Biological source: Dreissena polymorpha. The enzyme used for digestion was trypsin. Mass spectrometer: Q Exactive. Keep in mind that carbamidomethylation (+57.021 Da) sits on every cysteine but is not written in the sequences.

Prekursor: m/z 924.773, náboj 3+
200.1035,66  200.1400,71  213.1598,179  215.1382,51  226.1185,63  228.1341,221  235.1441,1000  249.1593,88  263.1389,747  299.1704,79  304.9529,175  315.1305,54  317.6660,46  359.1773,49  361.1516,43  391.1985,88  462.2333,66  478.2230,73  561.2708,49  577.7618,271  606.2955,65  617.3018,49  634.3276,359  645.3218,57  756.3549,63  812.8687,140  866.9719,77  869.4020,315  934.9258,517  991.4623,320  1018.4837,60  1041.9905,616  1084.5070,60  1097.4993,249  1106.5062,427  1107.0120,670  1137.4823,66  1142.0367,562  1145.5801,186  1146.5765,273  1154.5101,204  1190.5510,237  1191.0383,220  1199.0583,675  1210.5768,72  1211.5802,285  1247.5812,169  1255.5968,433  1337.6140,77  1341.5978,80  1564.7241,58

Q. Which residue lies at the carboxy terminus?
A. Arginine, symbol R.

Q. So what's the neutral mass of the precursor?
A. Mass (neutral) 2771.297 Da, computed as (m/z − 1.00728) × 3.

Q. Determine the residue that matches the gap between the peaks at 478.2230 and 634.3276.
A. The peaks are 156.1046 apart, matching arginine (R) with residue mass 156.1011.

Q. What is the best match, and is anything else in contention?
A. VYLNAETLMLNIQDEEFDRSSER (prob. 99%)

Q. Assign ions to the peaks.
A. 200.1400 is internal LN-CO, 215.1382 is internal TL, 228.1341 is internal LN, 235.1441 is a2, 263.1389 is b2, 299.1704 is internal LNA, 315.1305 is internal NAE, 317.6660 is y5 2+, 359.1773 is internal MLN, 391.1985 is y3, 462.2333 is internal YLNA, 478.2230 is y4, 577.7618 is y9 2+, 617.3018 is y5-NH3, 634.3276 is y5, 812.8687 is y13 2+, 869.4020 is y14 2+, 934.9258 is y15 2+, 991.4623 is y16 2+, 1018.4837 is b9-NH3, 1041.9905 is y17 2+, 1097.4993 is y18-H2O 2+, 1106.5062 is y18 2+, 1107.0120 is y18 2+ iso1, 1137.4823 is y9-NH3, 1142.0367 is y19 2+, 1154.5101 is y9, 1190.5510 is y20-NH3 2+, 1199.0583 is y20 2+, 1255.5968 is y21 2+

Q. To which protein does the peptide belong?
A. Uncharacterized protein (DPMN_130407, A0A9D4H4M4), residues 30 to 52.

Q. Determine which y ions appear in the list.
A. y3, y4, y5, y9, y13, y14, y15, y16, y17, y18, y19, y20 and y21.

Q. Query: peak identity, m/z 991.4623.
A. The ion y16 2+ accounts for m/z 991.4623: the last 16 residues (LMLNIQDEEFDRSSER), charge 2+.

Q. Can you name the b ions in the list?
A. b2.